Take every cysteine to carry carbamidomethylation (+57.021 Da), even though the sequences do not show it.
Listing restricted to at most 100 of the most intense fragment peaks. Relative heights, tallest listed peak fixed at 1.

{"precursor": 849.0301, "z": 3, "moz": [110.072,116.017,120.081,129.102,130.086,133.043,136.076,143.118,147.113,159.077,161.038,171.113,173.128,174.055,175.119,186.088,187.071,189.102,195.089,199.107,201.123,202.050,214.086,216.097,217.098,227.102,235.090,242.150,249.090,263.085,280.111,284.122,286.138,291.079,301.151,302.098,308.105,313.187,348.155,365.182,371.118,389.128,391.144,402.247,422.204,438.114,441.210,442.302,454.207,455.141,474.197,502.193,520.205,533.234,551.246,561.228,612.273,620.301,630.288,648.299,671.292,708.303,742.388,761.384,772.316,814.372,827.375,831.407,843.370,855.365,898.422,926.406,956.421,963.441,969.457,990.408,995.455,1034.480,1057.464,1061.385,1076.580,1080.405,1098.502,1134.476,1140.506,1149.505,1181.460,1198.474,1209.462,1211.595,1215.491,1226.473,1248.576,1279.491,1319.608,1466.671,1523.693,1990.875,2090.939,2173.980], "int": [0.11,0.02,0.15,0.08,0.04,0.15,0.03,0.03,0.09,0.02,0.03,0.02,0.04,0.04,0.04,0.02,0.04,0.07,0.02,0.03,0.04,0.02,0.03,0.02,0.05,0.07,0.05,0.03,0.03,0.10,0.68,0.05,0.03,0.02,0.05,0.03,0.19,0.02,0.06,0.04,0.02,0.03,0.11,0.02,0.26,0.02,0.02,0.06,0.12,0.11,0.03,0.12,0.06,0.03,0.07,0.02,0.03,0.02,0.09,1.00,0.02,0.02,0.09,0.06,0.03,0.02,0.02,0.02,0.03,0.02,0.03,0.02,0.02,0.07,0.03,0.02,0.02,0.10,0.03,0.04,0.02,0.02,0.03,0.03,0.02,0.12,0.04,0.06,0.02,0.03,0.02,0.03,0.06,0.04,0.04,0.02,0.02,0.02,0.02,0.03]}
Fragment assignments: {"648.299": "y5", "280.111": "a2", "422.204": "y3", "308.105": "b2", "133.043": "a1", "120.081": "immonium F", "1149.505": "y10", "502.193": "int. PEGW(+31.99)", "110.072": "immonium H", "455.141": "b3", "391.144": "b3-CH4SO", "1034.480": "y9", "630.288": "y5-H2O", "147.113": "y1", "129.102": "y1-H2O", "963.441": "y8", "551.246": "y4", "227.102": "int. PE", "348.155": "y2-NH3", "761.384": "y6", "1198.474": "a10", "1248.576": "y11", "284.122": "int. PEG", "173.128": "int. SL-CO", "365.182": "y2", "1279.491": "b11-H2O", "1061.385": "b9-H2O", "1319.608": "y12", "130.086": "y1-NH3", "187.071": "int. DA", "201.123": "int. SL", "2173.980": "y20-CH4SO", "533.234": "y4-H2O", "199.107": "int. PE-CO", "389.128": "int. DADS", "249.090": "int. M(+15.99)T", "1226.473": "b10", "302.098": "int. DAD", "143.118": "int. AV-CO", "286.138": "int. AVD", "1523.693": "y14", "2090.939": "y19", "159.077": "int. DA-CO", "1466.671": "y13", "171.113": "int. AV", "195.089": "int. HG", "995.455": "y18++", "216.097": "int. SQ"}
Top candidate: CFM(+15.99)TSQNHGFAVDADSLPEGW(+31.99)K
Estimated probability: 90%
Modified residues: oxidation on M3 and dioxidation on W21
Molecular formula: C109H157N29O38S2
Monoisotopic mass: 2544.0686 Da
Precursor error: -0.0 ppm
Matched intensity: 73%
Backbone bonds with an ion: 16 of 21
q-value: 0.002

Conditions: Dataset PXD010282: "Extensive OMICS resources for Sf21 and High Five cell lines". The study's record names Spodoptera frugiperda and Trichoplusia ni. Sample conditions: strain: Sf21; material: cells; extract: tryptic peptides, high pH reversed-phase prefractionated; method: MaxQuant Andromeda peak list, HCD FTMS. Proteolysis: trypsin. The peak lists were processed by MaxQuant, which moves fragments of known charge to their 1+ m/z.